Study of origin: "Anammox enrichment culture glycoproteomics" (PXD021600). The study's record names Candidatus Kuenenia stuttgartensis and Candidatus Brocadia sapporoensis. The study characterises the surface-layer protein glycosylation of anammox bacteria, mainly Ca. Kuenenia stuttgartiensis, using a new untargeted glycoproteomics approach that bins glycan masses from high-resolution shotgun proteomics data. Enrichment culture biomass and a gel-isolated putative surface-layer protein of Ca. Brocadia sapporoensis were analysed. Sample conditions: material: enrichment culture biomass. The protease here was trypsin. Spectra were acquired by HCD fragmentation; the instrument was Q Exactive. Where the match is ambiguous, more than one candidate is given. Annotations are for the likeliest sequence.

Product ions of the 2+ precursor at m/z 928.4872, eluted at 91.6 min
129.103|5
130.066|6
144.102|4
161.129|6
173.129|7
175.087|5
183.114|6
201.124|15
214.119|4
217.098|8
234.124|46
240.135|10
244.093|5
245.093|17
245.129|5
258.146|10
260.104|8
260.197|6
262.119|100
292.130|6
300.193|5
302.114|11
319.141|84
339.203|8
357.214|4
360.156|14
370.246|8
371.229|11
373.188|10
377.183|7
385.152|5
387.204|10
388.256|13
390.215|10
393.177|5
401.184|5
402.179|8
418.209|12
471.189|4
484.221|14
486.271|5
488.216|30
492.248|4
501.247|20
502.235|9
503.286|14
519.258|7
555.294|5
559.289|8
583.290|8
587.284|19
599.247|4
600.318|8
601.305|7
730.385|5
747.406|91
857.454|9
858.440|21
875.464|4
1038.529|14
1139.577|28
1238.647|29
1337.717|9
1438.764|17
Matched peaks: no ion series assigned
Peptide matches: unknown
Measured neutral mass: 1854.960 Da